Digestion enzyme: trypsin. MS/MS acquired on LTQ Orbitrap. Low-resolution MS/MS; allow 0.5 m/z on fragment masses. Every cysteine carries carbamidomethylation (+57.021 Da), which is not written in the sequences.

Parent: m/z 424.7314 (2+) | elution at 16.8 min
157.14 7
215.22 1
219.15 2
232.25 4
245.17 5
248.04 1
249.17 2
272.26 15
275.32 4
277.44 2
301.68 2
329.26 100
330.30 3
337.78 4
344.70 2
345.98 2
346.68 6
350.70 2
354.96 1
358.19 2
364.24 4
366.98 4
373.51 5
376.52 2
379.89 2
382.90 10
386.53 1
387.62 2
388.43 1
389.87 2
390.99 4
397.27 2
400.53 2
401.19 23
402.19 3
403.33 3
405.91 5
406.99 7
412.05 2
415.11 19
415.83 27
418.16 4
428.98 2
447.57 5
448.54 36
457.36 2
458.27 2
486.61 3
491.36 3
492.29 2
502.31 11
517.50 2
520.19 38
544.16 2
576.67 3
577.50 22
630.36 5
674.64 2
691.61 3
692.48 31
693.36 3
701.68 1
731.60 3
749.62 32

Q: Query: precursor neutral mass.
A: 847.448 Da, calculated as (m/z − 1.00728) × 2.

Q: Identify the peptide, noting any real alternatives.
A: VGDELPGR(+6.02) - highly likely

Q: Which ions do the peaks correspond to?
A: b2 (157.14), b3 (272.26), b4 (401.19), b4 M+1 (402.19), precursor-18^2 (415.83), y4 (448.54), y5 (577.50), y6 (692.48), y6 M+1 (693.36), y7-18 (731.60), y7 (749.62)

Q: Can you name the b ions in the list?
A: b2, b3 and b4.

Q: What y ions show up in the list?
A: y4, y5, y6 and y7.

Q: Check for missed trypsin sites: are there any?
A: Zero missed sites.